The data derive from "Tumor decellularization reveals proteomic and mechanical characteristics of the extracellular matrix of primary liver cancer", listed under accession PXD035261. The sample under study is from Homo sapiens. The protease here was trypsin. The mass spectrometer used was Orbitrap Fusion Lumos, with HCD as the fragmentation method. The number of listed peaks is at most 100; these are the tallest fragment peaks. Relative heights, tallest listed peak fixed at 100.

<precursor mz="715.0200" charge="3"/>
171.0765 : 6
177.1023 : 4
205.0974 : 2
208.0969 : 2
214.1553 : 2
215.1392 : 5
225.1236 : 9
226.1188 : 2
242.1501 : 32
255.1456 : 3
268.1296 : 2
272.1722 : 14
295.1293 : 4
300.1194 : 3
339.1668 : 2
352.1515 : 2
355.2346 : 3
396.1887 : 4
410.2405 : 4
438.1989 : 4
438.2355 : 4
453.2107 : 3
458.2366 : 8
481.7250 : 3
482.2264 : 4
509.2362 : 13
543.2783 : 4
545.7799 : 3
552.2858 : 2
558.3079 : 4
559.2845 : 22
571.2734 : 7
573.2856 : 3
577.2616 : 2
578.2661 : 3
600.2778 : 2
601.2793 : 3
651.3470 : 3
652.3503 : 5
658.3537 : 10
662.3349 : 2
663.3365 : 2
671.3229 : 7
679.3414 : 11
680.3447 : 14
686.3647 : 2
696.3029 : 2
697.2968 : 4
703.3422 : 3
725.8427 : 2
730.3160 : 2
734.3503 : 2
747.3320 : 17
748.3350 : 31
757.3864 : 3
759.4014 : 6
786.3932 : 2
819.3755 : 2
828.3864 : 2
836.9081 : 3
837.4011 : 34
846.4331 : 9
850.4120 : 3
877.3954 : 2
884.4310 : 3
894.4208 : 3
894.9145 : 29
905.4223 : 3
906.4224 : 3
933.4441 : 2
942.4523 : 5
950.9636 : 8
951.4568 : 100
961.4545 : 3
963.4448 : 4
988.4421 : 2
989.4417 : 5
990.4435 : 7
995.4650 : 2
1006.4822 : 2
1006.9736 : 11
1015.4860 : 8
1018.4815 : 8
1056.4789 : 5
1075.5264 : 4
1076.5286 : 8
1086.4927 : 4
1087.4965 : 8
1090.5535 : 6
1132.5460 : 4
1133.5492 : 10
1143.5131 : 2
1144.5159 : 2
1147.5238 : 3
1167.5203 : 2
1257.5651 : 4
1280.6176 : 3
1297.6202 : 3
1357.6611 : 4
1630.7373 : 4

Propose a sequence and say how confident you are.
LQLDC[Carbamidomethyl]RPLEGN[Deamidated]STVTGQ[Deamidated]PR (confidence 0.99)

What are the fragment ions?
a2 (214.1553) | b2-NH3 (225.1236) | b2 (242.1501) | y2-NH3 (255.1456) | y2 (272.1722) | b3 (355.2346) | y4 (458.2366) | y5 (559.2845) | y6 (658.3537) | y13^2 (679.3414) | b13-H2O^2 (734.3503) | y14^2 (757.3864) | y7 (759.4014) | b6 (786.3932) | y15^2 (837.4011) | y8 (846.4331) | y16^2 (894.9145) | y17-H2O^2 (942.4523) | y17^2 (951.4568) | y9 (961.4545) | y18-H2O^2 (1006.4822) | y18-NH3^2 (1006.9736) | y18^2 (1015.4860) | y10 (1018.4815) | y11 (1147.5238) | b11 (1297.6202) | y13 (1357.6611)

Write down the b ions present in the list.
b2, b3, b6 and b11.